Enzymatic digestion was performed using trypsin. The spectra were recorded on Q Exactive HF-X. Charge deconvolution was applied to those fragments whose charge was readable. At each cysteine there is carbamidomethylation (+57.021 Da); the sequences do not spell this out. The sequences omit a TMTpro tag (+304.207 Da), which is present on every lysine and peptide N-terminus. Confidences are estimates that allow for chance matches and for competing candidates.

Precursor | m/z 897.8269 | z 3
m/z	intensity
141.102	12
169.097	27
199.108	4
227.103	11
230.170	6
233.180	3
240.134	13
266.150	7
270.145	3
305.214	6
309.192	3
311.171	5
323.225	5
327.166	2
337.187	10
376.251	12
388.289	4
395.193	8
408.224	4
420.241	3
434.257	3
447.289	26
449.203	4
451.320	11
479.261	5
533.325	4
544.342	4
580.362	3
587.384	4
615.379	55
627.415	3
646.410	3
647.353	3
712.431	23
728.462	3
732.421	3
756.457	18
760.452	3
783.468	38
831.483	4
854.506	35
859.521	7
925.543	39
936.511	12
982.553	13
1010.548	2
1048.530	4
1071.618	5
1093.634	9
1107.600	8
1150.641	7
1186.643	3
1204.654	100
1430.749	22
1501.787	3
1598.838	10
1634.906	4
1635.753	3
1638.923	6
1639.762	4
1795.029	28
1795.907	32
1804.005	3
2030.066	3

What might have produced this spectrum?
AAPAPAAAPAPAPEPPKEPAFD
Conf.: confident, 99%

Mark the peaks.
141.102 is int AP-CO, 169.097 is int AP, 199.108 is int PE-CO, 227.103 is int PE, 240.134 is int APA, 266.150 is int PAP, 305.214 is cleaved tag, 311.171 is int APAA, 337.187 is int APAP, 376.251 is b1, 395.193 is int PAPE, 408.224 is int PAPAA, 447.289 is b2, 449.203 is y4, 479.261 is int PAPAAA, 544.342 is b3, 587.384 is a4, 615.379 is b4, 627.415 is int PPK, 712.431 is b5, 756.457 is int EPPK, 783.468 is b6, 854.506 is b7, 925.543 is b8, 982.553 is int PEPPKE, 1010.548 is y6, 1093.634 is b10, 1107.600 is y7, 1186.643 is y8-H2O, 1204.654 is y8, 1430.749 is y10, 1501.787 is y11, 1598.838 is y12

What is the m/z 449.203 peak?
m/z 449.203 = y4; the last 4 residues (PAFD), charge 1+.

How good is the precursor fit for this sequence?
Referenced to the computed m/z of 897.8261, the error is +0.9 ppm.

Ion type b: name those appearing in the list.
b1, b2, b3, b4, b5, b6, b7, b8 and b10.

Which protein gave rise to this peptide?
Calglandulin (MYL4, A0A9F2NPL7), residues 15 to 36.